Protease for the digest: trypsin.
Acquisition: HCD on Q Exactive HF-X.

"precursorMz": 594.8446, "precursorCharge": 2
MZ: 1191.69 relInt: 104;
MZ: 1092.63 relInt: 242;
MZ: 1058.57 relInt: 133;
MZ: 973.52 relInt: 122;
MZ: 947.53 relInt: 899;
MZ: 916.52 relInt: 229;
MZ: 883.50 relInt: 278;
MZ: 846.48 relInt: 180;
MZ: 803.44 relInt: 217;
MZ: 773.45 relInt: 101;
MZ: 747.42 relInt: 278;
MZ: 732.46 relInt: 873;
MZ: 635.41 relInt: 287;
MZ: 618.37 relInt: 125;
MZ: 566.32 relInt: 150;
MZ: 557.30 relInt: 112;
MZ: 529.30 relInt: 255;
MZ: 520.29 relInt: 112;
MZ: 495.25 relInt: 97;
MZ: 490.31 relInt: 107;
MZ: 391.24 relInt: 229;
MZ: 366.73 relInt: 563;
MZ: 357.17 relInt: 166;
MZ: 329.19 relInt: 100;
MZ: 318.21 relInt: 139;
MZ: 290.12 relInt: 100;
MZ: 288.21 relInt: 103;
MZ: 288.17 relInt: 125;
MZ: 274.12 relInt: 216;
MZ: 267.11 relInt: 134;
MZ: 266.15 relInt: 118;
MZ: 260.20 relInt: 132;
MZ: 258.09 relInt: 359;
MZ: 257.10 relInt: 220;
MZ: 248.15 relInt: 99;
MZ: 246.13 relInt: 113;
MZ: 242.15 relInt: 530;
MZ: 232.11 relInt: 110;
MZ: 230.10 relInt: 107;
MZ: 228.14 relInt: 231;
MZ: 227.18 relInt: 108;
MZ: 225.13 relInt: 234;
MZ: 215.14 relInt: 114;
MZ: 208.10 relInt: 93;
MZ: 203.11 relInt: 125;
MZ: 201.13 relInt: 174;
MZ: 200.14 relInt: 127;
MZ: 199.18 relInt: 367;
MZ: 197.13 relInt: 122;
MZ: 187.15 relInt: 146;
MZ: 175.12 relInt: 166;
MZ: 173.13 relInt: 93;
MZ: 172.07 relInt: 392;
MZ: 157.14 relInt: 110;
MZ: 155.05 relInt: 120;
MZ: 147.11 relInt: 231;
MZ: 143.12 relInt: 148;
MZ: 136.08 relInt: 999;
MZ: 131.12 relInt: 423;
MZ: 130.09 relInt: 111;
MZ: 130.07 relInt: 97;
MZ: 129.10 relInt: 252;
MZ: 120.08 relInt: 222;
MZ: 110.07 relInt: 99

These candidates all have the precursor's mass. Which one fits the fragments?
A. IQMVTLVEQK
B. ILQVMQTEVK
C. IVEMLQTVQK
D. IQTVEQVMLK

IQTVEQVMLK, option D.

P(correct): 99%
Ions assigned: 147.11 (y1) | 260.20 (y2) | 391.24 (y3) | 490.31 (y4) | 618.37 (y5) | 747.42 (y6) | 846.48 (y7) | 947.53 (y8) | 242.15 (b2) | 129.10 (y1-18) | 130.09 (y1-17) | 1058.57 (y9-17) | 529.30 (y9-18^2) | 225.13 (b2-17) | 329.19 (int QTV)